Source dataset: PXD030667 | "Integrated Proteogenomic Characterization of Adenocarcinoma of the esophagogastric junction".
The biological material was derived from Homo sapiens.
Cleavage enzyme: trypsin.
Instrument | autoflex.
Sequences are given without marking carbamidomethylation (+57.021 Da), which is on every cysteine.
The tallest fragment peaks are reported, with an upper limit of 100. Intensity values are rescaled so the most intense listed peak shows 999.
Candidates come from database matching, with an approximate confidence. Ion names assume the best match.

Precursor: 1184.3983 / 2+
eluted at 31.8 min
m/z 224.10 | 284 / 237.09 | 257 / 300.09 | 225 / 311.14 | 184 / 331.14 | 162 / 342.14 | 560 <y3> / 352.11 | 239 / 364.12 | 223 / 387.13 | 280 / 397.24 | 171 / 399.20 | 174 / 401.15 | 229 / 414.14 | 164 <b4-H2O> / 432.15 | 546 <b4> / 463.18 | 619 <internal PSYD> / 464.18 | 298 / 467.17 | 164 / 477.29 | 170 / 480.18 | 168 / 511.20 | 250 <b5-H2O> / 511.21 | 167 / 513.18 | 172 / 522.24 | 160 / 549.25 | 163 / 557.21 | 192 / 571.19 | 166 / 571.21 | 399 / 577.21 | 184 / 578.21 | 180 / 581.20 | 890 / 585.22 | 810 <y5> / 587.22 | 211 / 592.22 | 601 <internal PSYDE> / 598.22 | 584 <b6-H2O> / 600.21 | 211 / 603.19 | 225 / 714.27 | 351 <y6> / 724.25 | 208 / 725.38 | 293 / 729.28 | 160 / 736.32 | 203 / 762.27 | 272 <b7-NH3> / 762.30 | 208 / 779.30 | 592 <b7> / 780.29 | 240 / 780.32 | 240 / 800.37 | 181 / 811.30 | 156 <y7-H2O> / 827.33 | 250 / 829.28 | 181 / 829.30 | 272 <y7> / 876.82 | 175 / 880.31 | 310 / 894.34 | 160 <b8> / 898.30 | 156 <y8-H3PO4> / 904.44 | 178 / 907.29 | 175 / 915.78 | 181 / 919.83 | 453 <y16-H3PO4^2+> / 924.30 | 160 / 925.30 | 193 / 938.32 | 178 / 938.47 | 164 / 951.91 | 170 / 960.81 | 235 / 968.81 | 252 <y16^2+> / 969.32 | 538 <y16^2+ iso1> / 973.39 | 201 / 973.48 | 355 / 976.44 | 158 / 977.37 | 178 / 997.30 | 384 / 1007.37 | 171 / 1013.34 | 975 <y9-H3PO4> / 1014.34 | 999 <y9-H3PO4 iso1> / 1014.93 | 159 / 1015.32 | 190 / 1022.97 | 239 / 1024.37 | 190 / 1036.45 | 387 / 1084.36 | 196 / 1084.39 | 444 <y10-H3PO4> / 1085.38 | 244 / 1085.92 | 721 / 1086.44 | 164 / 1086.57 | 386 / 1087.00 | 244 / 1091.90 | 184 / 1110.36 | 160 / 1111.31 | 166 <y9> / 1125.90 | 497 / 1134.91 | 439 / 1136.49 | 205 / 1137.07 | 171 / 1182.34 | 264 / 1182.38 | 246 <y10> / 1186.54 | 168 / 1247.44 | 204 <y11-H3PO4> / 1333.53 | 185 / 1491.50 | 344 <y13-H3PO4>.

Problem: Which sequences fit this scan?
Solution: EGMNPSYDEYADS(ph)DEDQHDA (99%)

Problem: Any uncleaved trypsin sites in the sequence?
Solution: None.